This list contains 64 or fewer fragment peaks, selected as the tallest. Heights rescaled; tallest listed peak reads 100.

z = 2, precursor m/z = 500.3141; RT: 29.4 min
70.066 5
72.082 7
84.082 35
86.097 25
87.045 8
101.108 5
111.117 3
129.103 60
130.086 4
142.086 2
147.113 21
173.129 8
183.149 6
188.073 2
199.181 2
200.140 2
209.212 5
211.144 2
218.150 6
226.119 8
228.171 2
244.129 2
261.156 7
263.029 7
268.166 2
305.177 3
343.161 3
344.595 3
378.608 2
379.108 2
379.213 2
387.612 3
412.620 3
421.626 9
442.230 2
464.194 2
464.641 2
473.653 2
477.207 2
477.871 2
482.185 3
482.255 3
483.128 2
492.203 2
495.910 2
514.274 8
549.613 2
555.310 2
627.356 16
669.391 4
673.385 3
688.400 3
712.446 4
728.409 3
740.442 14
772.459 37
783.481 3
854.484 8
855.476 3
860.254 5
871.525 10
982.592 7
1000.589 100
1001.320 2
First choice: KVVENVIAK
How sure: 0.95
Lower-ranked matches: -
Elemental formula: C45H82N12O13
Calculated monoisotopic mass: 998.6124 Da
Cleavages seen: 6 of 8
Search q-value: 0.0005
Neutral mass: 998.614 Da
Assignments:
147.113 y1
218.150 y2
673.385 y6
772.459 y7
871.525 y8
228.171 b2
669.391 b6
129.103 y1-H2O
130.086 y1-NH3
200.140 y2-H2O
211.144 b2-NH3
101.108 a1
343.161 int(VEN)
442.230 int(VVEN)
72.082 imm(V)
84.082 imm(K-NH3)
86.097 imm(L/I)

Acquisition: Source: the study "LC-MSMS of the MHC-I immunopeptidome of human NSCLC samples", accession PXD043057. Organism: Homo sapiens. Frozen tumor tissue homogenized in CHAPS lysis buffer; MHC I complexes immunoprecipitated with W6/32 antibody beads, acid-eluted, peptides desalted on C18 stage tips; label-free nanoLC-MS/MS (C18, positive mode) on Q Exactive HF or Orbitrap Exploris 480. Sample details: material: lung tumor tissue; clinical group: non-small cell lung carcinoma; extract: MHC class I immunoprecipitation (W6/32), eluted peptides. Measurement was carried out with no protease digestion.